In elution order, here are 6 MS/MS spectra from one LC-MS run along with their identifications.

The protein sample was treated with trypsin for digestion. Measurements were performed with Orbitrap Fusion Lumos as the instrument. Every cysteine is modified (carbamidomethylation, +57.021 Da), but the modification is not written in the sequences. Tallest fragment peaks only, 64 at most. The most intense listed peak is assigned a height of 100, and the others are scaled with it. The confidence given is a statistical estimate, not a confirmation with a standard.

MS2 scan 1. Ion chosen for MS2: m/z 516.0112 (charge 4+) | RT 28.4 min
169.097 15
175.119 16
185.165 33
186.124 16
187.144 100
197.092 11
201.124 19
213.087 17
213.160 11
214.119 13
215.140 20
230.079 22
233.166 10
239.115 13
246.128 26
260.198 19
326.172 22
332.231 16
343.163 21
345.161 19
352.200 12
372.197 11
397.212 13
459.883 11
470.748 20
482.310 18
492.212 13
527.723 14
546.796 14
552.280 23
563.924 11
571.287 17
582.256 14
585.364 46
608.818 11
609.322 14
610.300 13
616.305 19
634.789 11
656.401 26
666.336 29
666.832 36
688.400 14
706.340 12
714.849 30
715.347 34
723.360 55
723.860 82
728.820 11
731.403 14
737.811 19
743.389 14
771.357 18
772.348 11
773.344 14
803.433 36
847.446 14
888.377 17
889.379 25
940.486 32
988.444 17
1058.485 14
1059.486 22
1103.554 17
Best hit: TIHTYHSEGAGGGHAPDIIK
Posterior probability: 90%
Mods: none | Backbone bonds with an ion: 9 of 19 | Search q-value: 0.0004
Fragment annotation: 187.144 = y3²⁺; 215.140 = b2; 260.198 = y2; 326.172 = internal-PDI; 352.200 = b3; 397.212 = internal-APDI; 546.796 = y12²⁺; 585.364 = y5; 634.789 = b13²⁺; 656.401 = y6; 714.849 = y15-NH3²⁺; 715.347 = y15-NH3²⁺ iso1; 723.360 = y15²⁺; 723.860 = y15²⁺ iso1

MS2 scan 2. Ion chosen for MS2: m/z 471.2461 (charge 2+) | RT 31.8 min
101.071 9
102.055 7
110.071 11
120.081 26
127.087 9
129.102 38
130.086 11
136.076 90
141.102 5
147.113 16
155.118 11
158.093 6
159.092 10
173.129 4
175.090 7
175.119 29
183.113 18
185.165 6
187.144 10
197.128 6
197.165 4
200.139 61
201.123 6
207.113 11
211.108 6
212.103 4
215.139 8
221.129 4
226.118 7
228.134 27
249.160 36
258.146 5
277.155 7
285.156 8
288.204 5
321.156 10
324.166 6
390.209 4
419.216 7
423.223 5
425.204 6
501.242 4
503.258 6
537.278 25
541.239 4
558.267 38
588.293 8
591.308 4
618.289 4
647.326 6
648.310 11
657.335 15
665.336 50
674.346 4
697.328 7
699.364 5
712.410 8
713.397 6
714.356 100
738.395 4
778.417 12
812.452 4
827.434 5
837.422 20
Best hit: NLGVGYYR
Posterior probability: 99%
Mods: none | Backbone bonds with an ion: 6 of 7 | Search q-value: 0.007
Fragment annotation: 136.076 = immonium Y; 158.093 = y1-NH3; 175.119 = y1; 200.139 = a2; 211.108 = b2-NH3; 228.134 = b2; 285.156 = b3; 321.156 = y2-NH3; 501.242 = y3; 541.239 = y4-NH3; 558.267 = y4; 657.335 = y5; 697.328 = y6-NH3; 714.356 = y6; 827.434 = y7

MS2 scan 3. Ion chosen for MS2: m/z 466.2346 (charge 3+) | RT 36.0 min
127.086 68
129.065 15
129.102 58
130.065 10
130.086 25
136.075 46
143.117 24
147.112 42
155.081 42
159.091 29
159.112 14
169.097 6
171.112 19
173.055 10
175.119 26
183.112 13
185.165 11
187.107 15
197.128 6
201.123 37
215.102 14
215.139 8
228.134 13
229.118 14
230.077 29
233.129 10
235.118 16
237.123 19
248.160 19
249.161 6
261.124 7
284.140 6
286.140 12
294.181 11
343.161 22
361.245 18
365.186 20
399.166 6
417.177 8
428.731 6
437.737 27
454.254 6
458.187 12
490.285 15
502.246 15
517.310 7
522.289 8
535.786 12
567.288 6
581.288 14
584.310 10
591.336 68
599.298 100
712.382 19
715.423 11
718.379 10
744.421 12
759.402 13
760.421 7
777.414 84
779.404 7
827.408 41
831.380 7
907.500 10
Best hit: GAVDGGLDIPHSMK
Posterior probability: 99%
Mods: none | Backbone bonds with an ion: 9 of 13 | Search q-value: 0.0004
Fragment annotation: 129.065 = b2; 129.102 = y1-H2O; 130.086 = y1-NH3; 147.112 = y1; 228.134 = b3; 230.077 = internal-DGG; 261.124 = y2-NH3; 286.140 = internal-AVD; 343.161 = b4; 365.186 = y3; 502.246 = y4; 581.288 = y5-H2O; 599.298 = y5; 712.382 = y6; 827.408 = y7

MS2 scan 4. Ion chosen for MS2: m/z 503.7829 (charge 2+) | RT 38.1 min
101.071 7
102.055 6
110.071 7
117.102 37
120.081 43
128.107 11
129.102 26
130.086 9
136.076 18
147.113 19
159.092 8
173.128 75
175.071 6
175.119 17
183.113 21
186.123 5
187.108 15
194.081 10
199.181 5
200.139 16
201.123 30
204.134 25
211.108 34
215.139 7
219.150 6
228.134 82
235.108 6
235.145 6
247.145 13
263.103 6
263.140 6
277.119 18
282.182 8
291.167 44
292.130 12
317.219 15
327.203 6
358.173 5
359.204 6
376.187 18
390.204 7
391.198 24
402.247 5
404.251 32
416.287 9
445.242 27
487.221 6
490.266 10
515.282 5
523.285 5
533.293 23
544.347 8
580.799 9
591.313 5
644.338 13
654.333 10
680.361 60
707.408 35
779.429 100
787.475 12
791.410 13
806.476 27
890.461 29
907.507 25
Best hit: VQVFELSGK
Posterior probability: 99%
Mods: none | Backbone bonds with an ion: 7 of 8 | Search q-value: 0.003
Fragment annotation: 101.071 = immonium Q; 102.055 = immonium E; 120.081 = immonium F; 129.102 = y1-H2O; 130.086 = y1-NH3; 147.113 = y1; 173.128 = internal-LS-CO; 183.113 = internal-LS-H2O; 186.123 = y2-H2O; 187.108 = y2-NH3; 200.139 = a2; 201.123 = internal-LS; 204.134 = y2; 211.108 = b2-NH3; 219.150 = internal-VF-CO; 228.134 = b2; 247.145 = internal-VF; 277.119 = internal-FE; 291.167 = y3; 327.203 = b3; 376.187 = internal-VFE; 390.204 = internal-FEL; 404.251 = y4; 445.242 = y8-H2O²⁺; 515.282 = y5-H2O; 533.293 = y5; 680.361 = y6; 779.429 = y7; 890.461 = y8-NH3

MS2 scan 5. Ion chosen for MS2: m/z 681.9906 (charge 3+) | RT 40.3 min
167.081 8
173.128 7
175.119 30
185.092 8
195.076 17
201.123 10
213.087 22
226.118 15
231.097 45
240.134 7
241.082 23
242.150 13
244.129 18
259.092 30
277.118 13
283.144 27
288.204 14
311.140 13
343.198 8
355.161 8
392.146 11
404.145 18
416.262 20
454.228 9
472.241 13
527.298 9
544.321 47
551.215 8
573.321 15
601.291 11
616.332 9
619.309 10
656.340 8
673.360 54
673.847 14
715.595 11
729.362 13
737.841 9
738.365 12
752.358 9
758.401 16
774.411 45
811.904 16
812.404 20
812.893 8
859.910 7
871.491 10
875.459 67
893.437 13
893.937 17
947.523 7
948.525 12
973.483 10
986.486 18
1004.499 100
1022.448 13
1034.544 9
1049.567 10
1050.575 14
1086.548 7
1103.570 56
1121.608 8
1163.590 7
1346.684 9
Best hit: EEYFEDKVETTEQQIR
Posterior probability: 99%
Mods: none | Backbone bonds with an ion: 14 of 15 | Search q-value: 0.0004
Fragment annotation: 175.119 = y1; 231.097 = a2; 241.082 = b2-H2O; 242.150 = internal-QI; 244.129 = internal-DK; 259.092 = b2; 277.118 = internal-FE; 283.144 = internal-YF-CO; 288.204 = y2; 311.140 = internal-YF; 343.198 = internal-DKV; 392.146 = internal-FED; 404.145 = b3-H2O; 416.262 = y3; 472.241 = internal-EDKV; 527.298 = y4-NH3; 544.321 = y4; 551.215 = b4-H2O; 616.332 = y10²⁺; 656.340 = y5-NH3; 673.360 = y5; 673.847 = y11²⁺; 729.362 = y12-H2O²⁺; 738.365 = y12²⁺; 774.411 = y6; 811.904 = y13²⁺; 812.404 = y13²⁺ iso1; 875.459 = y7; 893.437 = y14²⁺; 893.937 = y14²⁺ iso1; 986.486 = y8-H2O; 1004.499 = y8; 1022.448 = b8-H2O; 1086.548 = y9-NH3; 1103.570 = y9; 1346.684 = y11
Probable co-eluting peptide: LSEYLANPTLDK (2+), giving 201.123 = b2; 573.321 = y5; 758.401 = y7; 871.491 = y8; 1034.544 = y9; 1163.590 = y10

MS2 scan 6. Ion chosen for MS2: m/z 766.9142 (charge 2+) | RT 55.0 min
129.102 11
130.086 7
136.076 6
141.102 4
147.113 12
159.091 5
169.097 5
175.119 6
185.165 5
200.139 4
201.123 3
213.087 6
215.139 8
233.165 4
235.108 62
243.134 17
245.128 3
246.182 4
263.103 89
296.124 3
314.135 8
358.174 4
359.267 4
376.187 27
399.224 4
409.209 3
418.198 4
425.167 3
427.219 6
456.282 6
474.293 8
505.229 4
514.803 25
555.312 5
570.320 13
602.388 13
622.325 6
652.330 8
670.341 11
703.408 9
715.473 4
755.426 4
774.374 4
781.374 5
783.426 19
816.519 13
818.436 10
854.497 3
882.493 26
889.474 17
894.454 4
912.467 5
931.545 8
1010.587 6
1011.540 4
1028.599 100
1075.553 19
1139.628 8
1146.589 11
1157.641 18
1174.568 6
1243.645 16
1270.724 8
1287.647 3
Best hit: DFLEPDTIKDLVK
Posterior probability: 99%
Mods: none | Backbone bonds with an ion: 11 of 12 | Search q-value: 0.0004
Fragment annotation: 129.102 = y1-H2O; 130.086 = y1-NH3; 147.113 = y1; 213.087 = internal-PD; 215.139 = internal-TI; 235.108 = a2; 243.134 = internal-LE; 246.182 = y2; 263.103 = b2; 296.124 = internal-PDT-H2O; 314.135 = internal-PDT; 358.174 = b3-H2O; 359.267 = y3; 376.187 = b3; 427.219 = internal-PDTI; 456.282 = y4-H2O; 474.293 = y4; 505.229 = b4; 514.803 = y9²⁺; 555.312 = internal-PDTIK; 570.320 = y10-H2O²⁺; 602.388 = y5; 670.341 = internal-PDTIKD; 715.473 = y6; 816.519 = y7; 931.545 = y8; 1010.587 = y9-H2O; 1028.599 = y9; 1139.628 = y10-H2O; 1157.641 = y10; 1174.568 = b10; 1270.724 = y11; 1287.647 = b11